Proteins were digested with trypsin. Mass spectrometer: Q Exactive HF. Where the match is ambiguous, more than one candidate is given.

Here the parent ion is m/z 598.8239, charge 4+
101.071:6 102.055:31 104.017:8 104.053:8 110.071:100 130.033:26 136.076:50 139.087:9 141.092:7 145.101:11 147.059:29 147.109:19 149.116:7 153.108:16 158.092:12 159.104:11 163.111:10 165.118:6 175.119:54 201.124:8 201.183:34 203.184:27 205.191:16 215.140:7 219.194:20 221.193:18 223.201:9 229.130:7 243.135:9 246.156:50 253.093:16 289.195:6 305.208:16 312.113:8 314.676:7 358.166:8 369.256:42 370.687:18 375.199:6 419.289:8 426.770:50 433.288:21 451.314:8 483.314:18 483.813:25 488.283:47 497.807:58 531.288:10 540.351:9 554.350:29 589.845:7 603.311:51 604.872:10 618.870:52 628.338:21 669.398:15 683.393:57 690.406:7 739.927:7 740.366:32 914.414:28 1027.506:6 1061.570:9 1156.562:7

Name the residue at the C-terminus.
Arginine (R).

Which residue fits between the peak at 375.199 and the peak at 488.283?
It works out to 113.084, which fits leucine or isoleucine (L/I) (residue mass 113.084).

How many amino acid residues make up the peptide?
14 residues long.

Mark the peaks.
  101.071 immonium Q
  102.055 immonium E
  110.071 immonium H
  158.092 y(1)-NH3
  175.119 y(1)
  215.140 int. EL-CO
  229.130 y(2)-NH3
  243.135 int. EL
  246.156 y(2)
  253.093 int. HD
  312.113 int. C[+71.0371]H
  358.166 y(3)-NH3
  369.256 b(1)++
  370.687 y(6)++
  375.199 y(3)
  433.288 b(2)++
  488.283 y(4)
  497.807 b(3)++
  554.350 b(4)++
  603.311 y(5)
  618.870 b(5)++
  683.393 b(6)++
  739.927 b(7)++
  740.366 y(6)
  914.414 y(7)
  1027.506 y(8)
  1156.562 y(9)

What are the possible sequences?
[+304.2054]-K[+304.2054]QELEEIC[+71.0371]HDLEAR (probable)

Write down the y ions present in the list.
y1, y2, y3, y4, y5, y6, y7, y8 and y9.

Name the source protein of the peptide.
Myosin-9 (A0A8C2N6Z5), residues 949 to 962; it is shared, with other genes numbering 6.

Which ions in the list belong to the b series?
b1, b2, b3, b4, b5, b6 and b7.

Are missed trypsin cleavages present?
Missed after K1; count 1.